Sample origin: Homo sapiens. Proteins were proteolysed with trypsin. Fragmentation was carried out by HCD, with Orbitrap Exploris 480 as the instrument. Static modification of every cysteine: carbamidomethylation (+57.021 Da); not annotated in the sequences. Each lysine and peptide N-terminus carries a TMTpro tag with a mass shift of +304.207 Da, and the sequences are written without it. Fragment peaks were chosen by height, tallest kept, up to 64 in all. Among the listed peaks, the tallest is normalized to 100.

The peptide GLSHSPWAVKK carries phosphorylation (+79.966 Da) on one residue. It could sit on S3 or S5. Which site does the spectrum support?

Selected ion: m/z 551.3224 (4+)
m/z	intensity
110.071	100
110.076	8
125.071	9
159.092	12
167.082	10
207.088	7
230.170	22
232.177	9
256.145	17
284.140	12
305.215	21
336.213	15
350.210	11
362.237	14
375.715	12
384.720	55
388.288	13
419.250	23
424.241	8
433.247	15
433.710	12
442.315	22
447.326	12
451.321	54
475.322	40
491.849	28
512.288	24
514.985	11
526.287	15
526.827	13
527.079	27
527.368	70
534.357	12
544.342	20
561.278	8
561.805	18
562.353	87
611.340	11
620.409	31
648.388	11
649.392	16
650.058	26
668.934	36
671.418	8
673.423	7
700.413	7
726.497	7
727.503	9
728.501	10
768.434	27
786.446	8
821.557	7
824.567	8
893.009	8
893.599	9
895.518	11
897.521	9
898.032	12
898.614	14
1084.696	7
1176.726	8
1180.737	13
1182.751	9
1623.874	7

Answer: S5 (GLSHS[Phospho]PWAVKK). The signal assigned to b4²⁺ at 350.210 and b3 at 562.353 is compatible with S5 and not with S3.

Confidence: confident, 99%
Ion assignments:
110.071	immonium H
159.092	immonium W
256.145	int(PW-CO)
284.140	int(PW)
305.215	intact tag
350.210	b4²⁺
362.237	b1
384.720	b5-H3PO4²⁺
433.247	b6-H3PO4²⁺
433.710	b5²⁺
442.315	y2²⁺
447.326	a2
451.321	y1
475.322	b2
491.849	y3²⁺
526.287	b7-H3PO4²⁺
526.827	precursor-H3PO4⁴⁺
527.079	precursor-H3PO4⁴⁺ 13C
527.368	y4²⁺
534.357	a3
544.342	b3-H2O
561.805	b8-H3PO4²⁺
562.353	b3
611.340	b9-H3PO4²⁺
620.409	y5²⁺
668.934	y6²⁺
768.434	b5-H3PO4